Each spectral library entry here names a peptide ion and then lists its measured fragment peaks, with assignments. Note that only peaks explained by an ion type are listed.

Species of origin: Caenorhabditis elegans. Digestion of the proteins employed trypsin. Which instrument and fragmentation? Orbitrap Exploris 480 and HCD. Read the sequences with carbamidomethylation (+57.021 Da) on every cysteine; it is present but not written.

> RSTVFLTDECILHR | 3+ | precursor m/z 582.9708
120.080/69 imm F
133.042/27 imm C(cam)
175.117/49 y1
189.087/13 int(ST)
246.126/23 int(CI-CO)
274.122/28 int(CI)
312.177/38 y2
349.684/12 y5(2+)
405.205/15 y6-H2O(2+)
425.261/38 y3
444.255/56 b4
522.242/22 y8(2+)
538.342/32 y4
574.300/14 b5-NH3
576.952/14 precursor-H2O(3+)
577.296/18 precursor-NH3(3+)
591.321/100 b5
698.379/34 y5
704.410/54 b6
809.409/21 y6-H2O
827.414/34 y6
920.484/33 b8
942.441/63 y7
1043.487/42 y8
1049.507/17 b9
Estimated confidence: secure, 99%

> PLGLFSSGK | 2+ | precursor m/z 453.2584
120.080/24 imm F
129.102/12 y1-H2O
147.112/7 y1
183.148/94 a2
204.134/11 y2
211.144/28 b2
268.165/16 b3
291.165/13 y3
378.197/24 y4
525.264/23 y5
638.354/9 y6
695.369/100 y7
808.450/49 y8
Estimated confidence: secure, 99%

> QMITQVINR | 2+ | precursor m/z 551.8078
175.118/20 y1
185.163/13 int(VI-CO)
187.144/8 int(IT-CO)
213.157/8 int(VI)
215.138/18 int(IT)
228.134/9 int(QV)
230.112/13 int(TQ)
232.110/18 a2
242.095/36 b2-H2O
260.104/19 b2
289.160/18 y2
355.180/14 b3-H2O
356.164/12 b3-NH3
373.192/12 b3
402.240/30 y3
457.208/12 b4-NH3
501.314/47 y4
542.798/100 precursor-H2O(2+)
612.345/11 y5-NH3
629.368/39 y5
684.337/6 b6-NH3
730.416/96 y6
843.500/73 y7
974.541/11 y8
Estimated confidence: secure, 99%

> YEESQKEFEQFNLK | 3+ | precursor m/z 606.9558
120.080/17 imm F
129.102/65 y1-H2O
130.085/6 y1-NH3
136.075/100 imm Y
147.112/18 y1
260.196/4 y2
265.117/36 a2
293.111/21 b2
521.305/5 y4
583.302/4 y9-NH3(2+)
591.805/7 y9(2+)
647.326/5 y10-NH3(2+)
649.361/8 y5
690.843/4 y11-NH3(2+)
699.354/8 y11(2+)
754.872/11 y12-H2O(2+)
755.372/21 y12-NH3(2+)
763.876/9 y12(2+)
764.376/16 y12(2+) M+1
778.403/6 y6
819.890/6 y13-NH3(2+)
828.396/12 y13(2+)
925.470/11 y7
1054.527/10 y8
1182.617/7 y9
Estimated confidence: secure, 99%

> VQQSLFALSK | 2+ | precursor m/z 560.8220
120.080/73 imm F
129.101/46 y1-H2O
147.112/25 y1
200.138/17 a2
201.123/16 int(SL)
211.106/48 b2-NH3
216.134/8 y2-H2O
228.133/99 b2
234.145/39 y2
257.122/9 int(QQ)
347.228/25 y3
356.191/12 b3
418.266/36 y4
419.226/14 int(SLFA)
502.282/55 y9-H2O(2+)
565.333/50 y5
678.414/17 y6
765.453/67 y7
875.494/21 y8-H2O
876.476/45 y8-NH3
893.501/100 y8
1004.539/25 y9-NH3
Estimated confidence: secure, 99%